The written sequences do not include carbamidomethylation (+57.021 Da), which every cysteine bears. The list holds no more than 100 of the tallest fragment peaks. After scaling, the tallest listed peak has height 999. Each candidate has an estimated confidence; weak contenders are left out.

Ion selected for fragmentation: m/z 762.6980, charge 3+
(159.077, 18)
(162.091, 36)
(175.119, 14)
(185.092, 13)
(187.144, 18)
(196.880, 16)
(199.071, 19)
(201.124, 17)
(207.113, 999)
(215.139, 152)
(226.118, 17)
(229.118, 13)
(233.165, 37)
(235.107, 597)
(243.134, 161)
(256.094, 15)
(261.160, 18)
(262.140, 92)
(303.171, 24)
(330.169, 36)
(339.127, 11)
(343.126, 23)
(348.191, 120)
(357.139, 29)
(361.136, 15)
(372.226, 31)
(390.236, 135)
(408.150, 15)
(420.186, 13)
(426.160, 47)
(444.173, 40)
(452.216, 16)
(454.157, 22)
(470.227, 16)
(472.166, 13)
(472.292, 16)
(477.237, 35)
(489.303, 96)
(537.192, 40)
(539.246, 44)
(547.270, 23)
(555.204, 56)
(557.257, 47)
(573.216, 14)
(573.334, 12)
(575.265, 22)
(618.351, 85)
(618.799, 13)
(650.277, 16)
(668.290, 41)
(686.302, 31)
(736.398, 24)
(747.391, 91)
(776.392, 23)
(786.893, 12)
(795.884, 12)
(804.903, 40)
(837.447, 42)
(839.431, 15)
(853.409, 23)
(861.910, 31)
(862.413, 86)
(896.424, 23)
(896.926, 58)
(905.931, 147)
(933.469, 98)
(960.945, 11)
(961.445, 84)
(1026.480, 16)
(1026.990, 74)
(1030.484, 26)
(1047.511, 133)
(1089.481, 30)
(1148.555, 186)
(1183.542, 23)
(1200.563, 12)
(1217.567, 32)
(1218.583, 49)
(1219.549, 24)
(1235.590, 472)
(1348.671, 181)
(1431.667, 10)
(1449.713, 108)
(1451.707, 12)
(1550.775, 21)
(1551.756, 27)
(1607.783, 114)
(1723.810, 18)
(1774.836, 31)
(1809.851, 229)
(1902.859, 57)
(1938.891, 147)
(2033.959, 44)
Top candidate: SFLESN(deam)GTTLSTNWEEVKDK (fairly confident)
Mods: deamidation on N6; Chemical formula: C99H152N24O38; Calculated mass: 2285.0699 Da; Explained intensity: 76%; Bond coverage: 17 of 19; Protein: SGT1 protein (SMACR_03192, A0A8S9A196); Location: 430-449; Species: Sordaria macrospora; Residues the ladder does not order: S1-F2, D19-K20
Identified fragments: 159.077 int(GT) | 187.144 int(TL-CO) | 201.124 int(LS) | 207.113 a2+ | 215.139 int(TL) | 229.118 int(EV) | 233.165 int(FL-CO) | 235.107 b2+ | 243.134 int(LE) | 261.160 int(FL) | 262.140 y2+ | 330.169 int(LES) | 348.191 b3+ | 361.136 int(SN(deam)GT) | 372.226 y3-H2O+ | 390.236 y3+ | 477.237 b4+ | 489.303 y4+ | 618.351 y5+ | 747.391 y6+ | 795.884 y14-NH3++ | 853.409 y15-NH3++ | 861.910 y15++ | 896.424 y16-H2O++ | 896.926 y16-NH3++ | 933.469 y7+ | 960.945 y17-H2O++ | 961.445 y17-NH3++ | 1026.480 y18++ | 1030.484 y8-NH3+ | 1047.511 y8+ | 1148.555 y9+ | 1217.567 y10-H2O+ | 1235.590 y10+ | 1348.671 y11+ | 1449.713 y12+ | 1550.775 y13+ | 1607.783 y14+ | 1809.851 y16+ | 1938.891 y17+ | 2033.959 y18-H2O+

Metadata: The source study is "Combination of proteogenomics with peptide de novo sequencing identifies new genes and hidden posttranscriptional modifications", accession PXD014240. Species sampled: Sordaria macrospora. Sample conditions: strain: R19027 (wild type); genotype: wild type; genome: PRJNA391581; material: mycelium; time: 7 days; medium: BMM liquid medium; method: trypsin digestion, pH 8. Cleavage enzyme: trypsin.